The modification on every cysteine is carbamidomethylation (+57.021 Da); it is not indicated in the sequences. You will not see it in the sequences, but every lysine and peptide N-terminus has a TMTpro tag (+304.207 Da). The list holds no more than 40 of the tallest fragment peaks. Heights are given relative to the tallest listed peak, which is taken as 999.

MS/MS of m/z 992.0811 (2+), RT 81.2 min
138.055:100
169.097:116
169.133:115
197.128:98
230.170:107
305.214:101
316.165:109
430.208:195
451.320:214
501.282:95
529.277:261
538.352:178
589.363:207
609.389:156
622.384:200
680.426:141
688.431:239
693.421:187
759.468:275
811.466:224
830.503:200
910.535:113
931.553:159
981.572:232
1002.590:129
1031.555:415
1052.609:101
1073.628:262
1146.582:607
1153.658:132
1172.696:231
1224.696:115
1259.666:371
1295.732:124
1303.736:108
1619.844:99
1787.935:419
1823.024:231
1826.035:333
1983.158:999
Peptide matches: {"GLNVAATAAVMAASK": 0.99}
PTMs: only the fixed ones
Formula: C74[13C]14H153N19[15N]4O25S
Precursor error: -0.2 ppm
Explained intensity: 53%
Organism: Rattus norvegicus
Observed mass: 1982.148 Da
Peak annotations: 451.320 -> y1; 538.352 -> y2; 609.389 -> y3; 680.426 -> y4; 811.466 -> y5; 910.535 -> y6; 981.572 -> y7; 1052.609 -> y8; 1153.658 -> y9; 1224.696 -> y10; 1295.732 -> y11; 589.363 -> b3; 688.431 -> b4; 759.468 -> b5; 830.503 -> b6; 931.553 -> b7; 1002.590 -> b8; 1073.628 -> b9; 1172.696 -> b10; 1303.736 -> b11; 1983.158 -> prec; 305.214 -> tag ion

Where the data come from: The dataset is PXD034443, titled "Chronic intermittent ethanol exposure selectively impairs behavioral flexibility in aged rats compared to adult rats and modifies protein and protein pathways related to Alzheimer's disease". In terms of species, the sample is from Rattus norvegicus. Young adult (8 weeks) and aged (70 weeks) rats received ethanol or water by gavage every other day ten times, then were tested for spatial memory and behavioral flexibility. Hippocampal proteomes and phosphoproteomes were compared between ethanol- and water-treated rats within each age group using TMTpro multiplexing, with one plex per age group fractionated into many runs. Sample details: material: hippocampus; time: aged (70 weeks old at start); tmt mix: ethanol gavage and water gavage rats; fraction: 19. Proteins were cut into peptides with trypsin. Tandem mass spectra were obtained on Q Exactive HF.